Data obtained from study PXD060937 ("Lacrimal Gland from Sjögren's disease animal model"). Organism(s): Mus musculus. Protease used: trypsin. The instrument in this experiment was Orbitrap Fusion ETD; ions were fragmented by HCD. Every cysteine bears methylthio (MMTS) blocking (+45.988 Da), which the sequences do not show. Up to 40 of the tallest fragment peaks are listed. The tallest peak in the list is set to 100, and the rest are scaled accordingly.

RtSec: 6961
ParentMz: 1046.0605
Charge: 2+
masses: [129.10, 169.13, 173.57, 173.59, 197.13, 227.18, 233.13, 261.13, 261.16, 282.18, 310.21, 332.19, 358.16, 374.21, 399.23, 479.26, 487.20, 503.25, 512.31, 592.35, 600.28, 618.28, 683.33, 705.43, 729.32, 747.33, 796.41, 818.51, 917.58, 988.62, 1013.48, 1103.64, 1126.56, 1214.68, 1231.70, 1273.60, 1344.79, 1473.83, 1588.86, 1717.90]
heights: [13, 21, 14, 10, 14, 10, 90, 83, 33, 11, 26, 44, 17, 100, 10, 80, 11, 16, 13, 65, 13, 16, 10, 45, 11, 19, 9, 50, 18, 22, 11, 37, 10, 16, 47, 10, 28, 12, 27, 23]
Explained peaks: y(1)-H2O 129.10, b(2)-CH4SO 197.13, int(LL) 227.18, a(2) 233.13, b(2) 261.13, y(2) 261.16, b(3)-CH4SO 310.21, y(3) 332.19, int(LED) 358.16, b(3) 374.21, int(DAVL) 399.23, y(4) 479.26, int(LEDE) 487.20, b(4) 503.25, y(5) 592.35, b(5) 618.28, b(6)-CH4SO 683.33, y(6) 705.43, b(6)-H2O 729.32, b(6) 747.33, b(7)-CH4SO 796.41, y(7) 818.51, y(8) 917.58, y(9) 988.62, y(10) 1103.64, y(11)-NH3 1214.68, y(11) 1231.70, b(11) 1273.60, y(12) 1344.79, y(13) 1473.83, y(14) 1588.86, y(15) 1717.90
Peptide call: M(+15.99)LLEDELQDAVLLLFANK
Chance of being right: 0.99
Also possible: nothing close
Mass error: +4.5 ppm
Matched intensity: 91%